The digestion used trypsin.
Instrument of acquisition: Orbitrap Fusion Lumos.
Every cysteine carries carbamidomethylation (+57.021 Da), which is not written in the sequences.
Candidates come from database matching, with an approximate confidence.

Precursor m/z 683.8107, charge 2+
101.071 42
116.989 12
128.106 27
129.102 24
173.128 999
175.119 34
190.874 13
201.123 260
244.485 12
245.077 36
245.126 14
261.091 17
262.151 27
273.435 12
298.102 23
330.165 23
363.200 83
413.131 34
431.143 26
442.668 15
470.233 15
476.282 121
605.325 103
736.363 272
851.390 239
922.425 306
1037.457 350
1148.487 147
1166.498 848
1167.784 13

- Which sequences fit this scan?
  TVEDADMELTSR (0.99)

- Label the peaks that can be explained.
  175.119: y1
262.151: y2
363.200: y3
476.282: y4
605.325: y5
736.363: y6
851.390: y7
922.425: y8
1037.457: y9
1166.498: y10
201.123: b2
330.165: b3
245.126: y2-NH3
1148.487: y10-H2O
173.128: a2
245.077: int(ED)
261.091: int(ME)
431.143: int(EDAD)

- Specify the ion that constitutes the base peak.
  m/z 173.128 is assigned as a2, that is, the first 2 residues (TV), charge 1+, minus CO.